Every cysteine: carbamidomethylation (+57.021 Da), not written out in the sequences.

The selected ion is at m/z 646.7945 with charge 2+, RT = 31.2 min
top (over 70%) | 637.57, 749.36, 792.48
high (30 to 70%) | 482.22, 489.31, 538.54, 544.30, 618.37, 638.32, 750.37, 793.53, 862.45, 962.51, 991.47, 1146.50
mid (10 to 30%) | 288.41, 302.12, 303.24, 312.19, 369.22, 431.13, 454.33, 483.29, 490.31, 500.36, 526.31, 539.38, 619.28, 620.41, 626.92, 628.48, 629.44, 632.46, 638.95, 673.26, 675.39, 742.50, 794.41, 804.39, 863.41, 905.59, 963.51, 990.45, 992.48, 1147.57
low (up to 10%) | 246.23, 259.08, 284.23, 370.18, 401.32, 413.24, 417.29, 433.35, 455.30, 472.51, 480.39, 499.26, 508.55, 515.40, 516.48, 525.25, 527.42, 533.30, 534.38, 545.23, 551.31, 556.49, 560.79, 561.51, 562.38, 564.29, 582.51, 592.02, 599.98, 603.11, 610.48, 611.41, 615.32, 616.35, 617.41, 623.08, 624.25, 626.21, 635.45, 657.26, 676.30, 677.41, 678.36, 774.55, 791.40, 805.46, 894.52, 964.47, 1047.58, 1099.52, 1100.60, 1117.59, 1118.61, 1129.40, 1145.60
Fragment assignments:
246.23 y2
284.23 b3-H2O
302.12 b3
303.24 y3
413.24 b4-H2O
431.13 b4
489.31 y4
490.31 y4 M+1
526.31 b5-H2O
527.42 b5-H2O M+1
544.30 b5
545.23 b5 M+1
560.79 y9++
618.37 y5
619.28 y5 M+1
637.57 parent-H2O++
657.26 b6-H2O
675.39 b6
676.30 b6 M+1
749.36 y6
750.37 y6 M+1
804.39 b7
805.46 b7 M+1
862.45 y7
863.41 y7 M+1
990.45 b8
991.47 y8
992.48 y8 M+1
1047.58 b9
1129.40 b10-NH3
1146.50 b10
1147.57 b10 M+1
Likeliest peptide: DGEELMQ(+0.98)WGVK
Confidence: very strong
Close rivals: none
Mods: deamidation on Q7
Molecular formula: C56H85N13O20S
Monoisotopic mass: 1291.5755 Da
Precursor mass error: -0.8 ppm
Explained intensity: 45%
Cleavages seen: 9 of 10
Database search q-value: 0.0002
From protein: Carbon monoxide dehydrogenase (acsE, A0A0U3EME7)
Position in protein: 55-65
Protein's organism: Eubacterium limosum
Neutral mass: 1291.574 Da
Residues the ladder does not order: D1-G2

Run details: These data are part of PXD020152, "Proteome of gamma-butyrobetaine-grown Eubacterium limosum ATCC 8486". The sample was sourced from Eubacterium limosum. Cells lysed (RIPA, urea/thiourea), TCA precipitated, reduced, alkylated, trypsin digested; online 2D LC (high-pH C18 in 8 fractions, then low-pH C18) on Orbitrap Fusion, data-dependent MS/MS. Recorded for this sample: strain: ATCC 8486; genome: CP019962.1; material: cells; treatment: gamma-butyrobetaine as growth substrate; dose: 50 mM; medium: defined anaerobic low salt medium. Proteins were cut into peptides with trypsin. Which instrument? Orbitrap Fusion. Fragment tolerance: 0.5 m/z.